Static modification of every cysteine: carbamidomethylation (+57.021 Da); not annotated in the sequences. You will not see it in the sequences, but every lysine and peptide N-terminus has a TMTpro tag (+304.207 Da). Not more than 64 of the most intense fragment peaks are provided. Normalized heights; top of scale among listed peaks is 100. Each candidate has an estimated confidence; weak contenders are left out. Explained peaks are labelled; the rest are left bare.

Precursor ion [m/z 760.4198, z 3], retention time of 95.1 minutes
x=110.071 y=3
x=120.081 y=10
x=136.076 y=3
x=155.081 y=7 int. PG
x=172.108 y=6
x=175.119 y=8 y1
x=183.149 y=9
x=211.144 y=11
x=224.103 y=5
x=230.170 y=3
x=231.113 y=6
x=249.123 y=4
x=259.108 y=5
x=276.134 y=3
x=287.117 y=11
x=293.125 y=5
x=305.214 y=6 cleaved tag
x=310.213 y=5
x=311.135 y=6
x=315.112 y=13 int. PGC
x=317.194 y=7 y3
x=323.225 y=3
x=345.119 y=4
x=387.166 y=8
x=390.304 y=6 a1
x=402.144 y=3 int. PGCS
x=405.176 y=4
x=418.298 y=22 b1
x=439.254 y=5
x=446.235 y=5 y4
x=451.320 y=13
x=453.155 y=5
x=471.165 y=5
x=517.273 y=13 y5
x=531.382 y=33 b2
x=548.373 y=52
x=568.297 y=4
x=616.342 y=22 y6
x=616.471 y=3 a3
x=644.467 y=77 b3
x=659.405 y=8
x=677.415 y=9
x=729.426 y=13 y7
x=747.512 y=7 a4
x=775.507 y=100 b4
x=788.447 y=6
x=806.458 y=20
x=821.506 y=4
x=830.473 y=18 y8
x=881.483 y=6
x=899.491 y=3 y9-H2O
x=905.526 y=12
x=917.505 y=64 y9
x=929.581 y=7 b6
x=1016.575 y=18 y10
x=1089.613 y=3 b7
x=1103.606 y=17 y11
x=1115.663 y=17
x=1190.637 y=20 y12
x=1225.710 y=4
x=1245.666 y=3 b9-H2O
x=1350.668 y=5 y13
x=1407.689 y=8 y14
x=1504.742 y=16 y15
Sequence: IILMPGCSSVSTLVAEAAR 0.99
Elemental formula: C92[13C]7H172N24[15N]2O30S2
Matched intensity: 65%

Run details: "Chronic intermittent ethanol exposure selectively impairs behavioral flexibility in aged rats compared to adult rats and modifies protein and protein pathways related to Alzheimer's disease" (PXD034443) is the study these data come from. Source organism: Rattus norvegicus. Recorded for this sample: material: hippocampus; time: aged (70 weeks old at start); tmt mix: ethanol gavage and water gavage rats; fraction: 19. Digestion of the proteins employed trypsin. MS used: Q Exactive HF.